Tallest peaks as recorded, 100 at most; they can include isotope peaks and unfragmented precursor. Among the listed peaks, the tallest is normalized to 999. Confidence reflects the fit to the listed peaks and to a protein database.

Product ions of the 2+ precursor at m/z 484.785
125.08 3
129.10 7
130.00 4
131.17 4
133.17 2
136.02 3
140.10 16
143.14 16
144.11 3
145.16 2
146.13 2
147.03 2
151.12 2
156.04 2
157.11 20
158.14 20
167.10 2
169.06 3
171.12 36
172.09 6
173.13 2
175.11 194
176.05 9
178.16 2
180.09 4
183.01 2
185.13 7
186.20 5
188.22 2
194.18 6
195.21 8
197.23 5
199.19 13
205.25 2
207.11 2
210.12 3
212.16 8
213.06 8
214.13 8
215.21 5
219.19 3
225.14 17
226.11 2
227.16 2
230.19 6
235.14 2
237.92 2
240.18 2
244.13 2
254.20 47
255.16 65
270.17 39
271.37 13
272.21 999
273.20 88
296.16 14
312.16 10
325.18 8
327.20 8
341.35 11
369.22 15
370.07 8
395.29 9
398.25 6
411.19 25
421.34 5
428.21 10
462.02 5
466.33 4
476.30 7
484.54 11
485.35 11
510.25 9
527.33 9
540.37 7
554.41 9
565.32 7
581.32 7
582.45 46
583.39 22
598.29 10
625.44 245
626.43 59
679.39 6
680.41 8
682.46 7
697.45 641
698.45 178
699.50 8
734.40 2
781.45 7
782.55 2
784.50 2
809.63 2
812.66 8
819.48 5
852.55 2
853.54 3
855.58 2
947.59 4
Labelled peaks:
* 175.11 = y1 +R
* 272.21 = y2 +P
* 171.12 = b2 +VA
* 270.17 = b3 +V
* 582.45 = b6 +VGR
* 697.45 = b7 +D
* 158.14 = y1-NH3
* 254.20 = y2-H2O
* 255.16 = y2-NH3
* 698.45 = b7 M+1
Sequences that fit:
* VAVVGRDPR [good]
* RIEAAGVPR [speculative]
Mods: none
Explained intensity: 70%
Bonds covered: 5 of 8
Observed mass: 967.555 Da
Order not fixed by the main ion series: V1-A2, V4-R6

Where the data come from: Sample organism: Mycolicibacterium smegmatis. Experimental condition: material: whole cells; medium: Middlebrook 7H9; time: mid-exponential phase (OD600 0.8); genotype: wild type. Cleaved with trypsin. Acquisition instrument: Orbitrap Fusion. Fragment m/z values are accurate only to about 0.5.